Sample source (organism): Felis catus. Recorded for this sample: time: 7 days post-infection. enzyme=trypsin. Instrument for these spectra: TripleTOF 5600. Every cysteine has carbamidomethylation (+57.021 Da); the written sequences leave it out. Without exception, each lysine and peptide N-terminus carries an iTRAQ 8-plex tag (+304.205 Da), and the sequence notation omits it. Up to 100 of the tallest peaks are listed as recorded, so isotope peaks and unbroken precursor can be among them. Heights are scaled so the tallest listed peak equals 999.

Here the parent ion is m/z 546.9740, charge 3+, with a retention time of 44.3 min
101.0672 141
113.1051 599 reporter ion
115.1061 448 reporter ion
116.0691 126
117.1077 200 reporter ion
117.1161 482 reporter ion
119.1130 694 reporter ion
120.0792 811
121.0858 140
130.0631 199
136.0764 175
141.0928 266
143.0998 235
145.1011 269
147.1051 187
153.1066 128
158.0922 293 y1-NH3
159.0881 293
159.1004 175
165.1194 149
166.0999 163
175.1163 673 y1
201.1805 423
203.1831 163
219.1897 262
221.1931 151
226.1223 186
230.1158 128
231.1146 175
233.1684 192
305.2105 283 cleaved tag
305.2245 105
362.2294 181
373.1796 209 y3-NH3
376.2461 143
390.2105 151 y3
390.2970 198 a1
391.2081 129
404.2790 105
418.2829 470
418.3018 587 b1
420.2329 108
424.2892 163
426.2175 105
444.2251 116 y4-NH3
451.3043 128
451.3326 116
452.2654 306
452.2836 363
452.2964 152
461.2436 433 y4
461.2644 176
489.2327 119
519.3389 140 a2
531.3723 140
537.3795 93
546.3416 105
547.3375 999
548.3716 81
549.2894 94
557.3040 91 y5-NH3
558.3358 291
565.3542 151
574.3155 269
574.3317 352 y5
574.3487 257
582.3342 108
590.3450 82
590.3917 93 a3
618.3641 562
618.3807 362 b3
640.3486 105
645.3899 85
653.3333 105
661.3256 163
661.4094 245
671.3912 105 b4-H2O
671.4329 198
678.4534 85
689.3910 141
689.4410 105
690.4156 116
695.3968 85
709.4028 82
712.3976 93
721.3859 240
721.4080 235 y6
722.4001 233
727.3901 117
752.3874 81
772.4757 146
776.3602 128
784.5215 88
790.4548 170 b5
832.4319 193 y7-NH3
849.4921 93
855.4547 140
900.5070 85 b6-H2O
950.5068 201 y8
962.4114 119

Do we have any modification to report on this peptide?
No reportable modification.

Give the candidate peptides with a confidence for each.
LEAATQFLASQR
ID confidence: confident

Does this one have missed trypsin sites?
Missed cleavages: none.

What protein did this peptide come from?
Protoporphyrinogen oxidase (PPOX, A0ABI7Y4G5), residues 441 to 452.

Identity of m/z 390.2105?
m/z 390.2105, ion y3, the last 3 residues (SQR), charge 1+.

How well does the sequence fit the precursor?
Calculated m/z 546.9754 implies an error of -2.6 ppm.